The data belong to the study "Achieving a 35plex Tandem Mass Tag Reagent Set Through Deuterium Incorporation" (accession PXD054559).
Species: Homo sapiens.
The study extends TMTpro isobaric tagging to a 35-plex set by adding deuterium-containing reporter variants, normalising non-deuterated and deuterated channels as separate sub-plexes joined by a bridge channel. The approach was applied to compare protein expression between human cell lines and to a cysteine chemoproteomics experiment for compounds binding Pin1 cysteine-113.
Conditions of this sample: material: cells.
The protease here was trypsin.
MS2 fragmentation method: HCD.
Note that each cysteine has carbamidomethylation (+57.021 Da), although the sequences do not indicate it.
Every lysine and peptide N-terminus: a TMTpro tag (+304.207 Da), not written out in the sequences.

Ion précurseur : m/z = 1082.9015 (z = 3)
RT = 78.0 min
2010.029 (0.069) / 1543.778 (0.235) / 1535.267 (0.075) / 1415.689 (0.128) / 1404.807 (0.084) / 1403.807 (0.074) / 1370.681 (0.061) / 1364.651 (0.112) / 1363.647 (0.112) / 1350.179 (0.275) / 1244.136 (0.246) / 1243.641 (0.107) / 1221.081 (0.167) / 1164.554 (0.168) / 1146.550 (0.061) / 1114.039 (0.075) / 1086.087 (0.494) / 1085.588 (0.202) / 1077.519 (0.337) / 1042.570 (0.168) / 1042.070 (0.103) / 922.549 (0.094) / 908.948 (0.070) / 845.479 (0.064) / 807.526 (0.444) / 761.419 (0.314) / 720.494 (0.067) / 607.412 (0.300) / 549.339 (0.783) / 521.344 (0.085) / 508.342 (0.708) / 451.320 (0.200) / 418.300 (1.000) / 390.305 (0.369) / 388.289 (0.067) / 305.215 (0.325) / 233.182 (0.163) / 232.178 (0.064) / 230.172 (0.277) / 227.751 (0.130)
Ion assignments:
305.215	tag ion
390.305	a1
418.300	b1
451.320	y1
508.342	y2
521.344	a2
549.339	b2
607.412	y3
720.494	y4
761.419	b4
807.526	y5
922.549	y6
1042.070	y17^2+
1042.570	y17^2+ isotope
1077.519	b7
1085.588	y18^2+
1086.087	y18^2+ isotope
1146.550	b8-H2O
1164.554	b8
1243.641	y21^2+
1244.136	y21^2+ isotope
1403.807	y11
1404.807	y11 isotope
What it could be:
* IMPDSNDSPPAEREPGEVVDSLVGK (0.99)
Modifications: only the fixed ones
Mass error: +2.8 ppm
Matched intensity: 76%
Bonds covered: 12 of 24
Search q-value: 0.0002
Taxon: Homo sapiens
Measured neutral mass: 3245.683 Da
Order not fixed by the main ion series: P3-D4, S5-D7, P9-E14, P15-V19